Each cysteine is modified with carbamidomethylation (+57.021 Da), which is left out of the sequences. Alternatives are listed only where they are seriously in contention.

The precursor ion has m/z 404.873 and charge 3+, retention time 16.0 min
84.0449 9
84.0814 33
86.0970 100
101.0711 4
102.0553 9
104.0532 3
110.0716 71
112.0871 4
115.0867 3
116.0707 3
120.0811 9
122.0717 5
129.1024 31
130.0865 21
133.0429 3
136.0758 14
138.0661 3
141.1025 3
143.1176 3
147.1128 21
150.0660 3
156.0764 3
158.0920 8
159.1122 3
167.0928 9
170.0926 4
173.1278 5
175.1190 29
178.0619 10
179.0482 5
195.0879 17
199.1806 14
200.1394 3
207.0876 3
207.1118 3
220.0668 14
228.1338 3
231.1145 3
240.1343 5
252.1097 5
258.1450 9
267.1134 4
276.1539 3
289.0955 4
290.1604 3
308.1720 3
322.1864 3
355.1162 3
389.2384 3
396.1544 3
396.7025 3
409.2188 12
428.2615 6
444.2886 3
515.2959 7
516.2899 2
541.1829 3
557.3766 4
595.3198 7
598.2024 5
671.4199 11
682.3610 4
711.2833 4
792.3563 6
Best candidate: LIGHCQDLEK
How sure: 90%
PTMs: only the fixed ones; Molecular formula: C51H85N15O17S; Theoretical neutral mass: 1211.5969 Da; Bond coverage: 4 of 9; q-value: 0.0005; Residues whose order the peaks leave open: L1-H4, C5-D7
Peak identities: [(147.1128, "y1"), (276.1539, "y2"), (389.2384, "y3"), (792.3563, "y6"), (129.1024, "y1-H2O"), (130.0865, "y1-NH3"), (258.1450, "y2-H2O"), (199.1806, "a2"), (167.0928, "GH-CO internal"), (195.0879, "GH internal"), (289.0955, "CQ internal"), (308.1720, "IGH internal"), (355.1162, "GHC internal"), (541.1829, "HCQD internal"), (84.0449, "E-H2O immonium"), (84.0814, "K-NH3 immonium"), (86.0970, "L/I immonium"), (101.0711, "Q immonium"), (102.0553, "E immonium"), (110.0716, "H immonium"), (133.0429, "C(cam) immonium")]

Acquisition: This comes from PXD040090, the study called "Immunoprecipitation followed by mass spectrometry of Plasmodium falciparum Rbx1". Sample source (organism): Plasmodium falciparum 3D7. Conditions of this sample: genotype: episomal PfRbx1-myc expression; treatment: Myc-Trap immunoprecipitation; extract: anti-Myc immunoprecipitate eluate. The digestion used trypsin. MS instrument: Q Exactive HF | fragmentation: HCD.